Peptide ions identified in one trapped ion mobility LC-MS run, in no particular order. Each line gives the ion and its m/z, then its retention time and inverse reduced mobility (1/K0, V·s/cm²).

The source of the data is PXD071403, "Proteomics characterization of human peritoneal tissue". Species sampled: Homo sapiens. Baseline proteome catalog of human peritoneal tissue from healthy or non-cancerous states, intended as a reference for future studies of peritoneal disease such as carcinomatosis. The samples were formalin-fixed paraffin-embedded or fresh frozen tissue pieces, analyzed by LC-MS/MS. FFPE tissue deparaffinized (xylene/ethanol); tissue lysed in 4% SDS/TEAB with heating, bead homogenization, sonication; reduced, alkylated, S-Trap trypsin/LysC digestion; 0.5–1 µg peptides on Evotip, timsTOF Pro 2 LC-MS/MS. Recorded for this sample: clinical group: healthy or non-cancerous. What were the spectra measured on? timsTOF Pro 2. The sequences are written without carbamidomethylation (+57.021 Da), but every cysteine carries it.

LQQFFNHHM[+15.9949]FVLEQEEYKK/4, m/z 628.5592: 20.0 min, 1/K0 0.849
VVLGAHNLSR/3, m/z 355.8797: 9.2 min, 1/K0 0.721
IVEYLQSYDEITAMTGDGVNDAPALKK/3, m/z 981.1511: 31.8 min, 1/K0 1.148
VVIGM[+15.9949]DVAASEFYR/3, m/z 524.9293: 24.8 min, 1/K0 0.806
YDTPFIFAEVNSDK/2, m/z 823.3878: 31.8 min, 1/K0 1.038
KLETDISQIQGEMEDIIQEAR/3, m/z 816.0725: 37.9 min, 1/K0 0.909
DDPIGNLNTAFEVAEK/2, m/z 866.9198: 32.0 min, 1/K0 1.058
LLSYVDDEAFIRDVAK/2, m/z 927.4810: 30.7 min, 1/K0 1.162
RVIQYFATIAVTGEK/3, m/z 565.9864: 24.3 min, 1/K0 0.827
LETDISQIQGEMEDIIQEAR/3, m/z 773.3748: 40.4 min, 1/K0 0.932
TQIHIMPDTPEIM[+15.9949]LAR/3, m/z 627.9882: 25.5 min, 1/K0 0.802
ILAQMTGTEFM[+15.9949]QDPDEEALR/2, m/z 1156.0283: 26.9 min, 1/K0 1.161
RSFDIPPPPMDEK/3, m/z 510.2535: 17.9 min, 1/K0 0.693
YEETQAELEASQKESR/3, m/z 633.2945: 9.5 min, 1/K0 0.894
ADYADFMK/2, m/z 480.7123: 20.2 min, 1/K0 0.809
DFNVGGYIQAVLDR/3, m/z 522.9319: 40.2 min, 1/K0 0.804
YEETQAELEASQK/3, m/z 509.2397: 10.4 min, 1/K0 0.787
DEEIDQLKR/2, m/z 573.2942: 10.1 min, 1/K0 0.871
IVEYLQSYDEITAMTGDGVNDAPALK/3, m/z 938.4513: 34.1 min, 1/K0 1.113
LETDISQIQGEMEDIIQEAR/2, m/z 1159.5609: 40.4 min, 1/K0 1.217
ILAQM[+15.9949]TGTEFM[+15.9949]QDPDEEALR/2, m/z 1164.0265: 22.9 min, 1/K0 1.161
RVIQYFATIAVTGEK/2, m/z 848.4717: 24.3 min, 1/K0 1.063
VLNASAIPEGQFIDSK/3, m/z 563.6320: 25.1 min, 1/K0 0.829
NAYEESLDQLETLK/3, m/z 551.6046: 29.8 min, 1/K0 0.801
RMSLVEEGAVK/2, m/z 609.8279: 11.0 min, 1/K0 0.893
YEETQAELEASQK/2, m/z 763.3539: 10.4 min, 1/K0 0.978
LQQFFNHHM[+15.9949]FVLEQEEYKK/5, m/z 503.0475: 19.9 min, 1/K0 0.797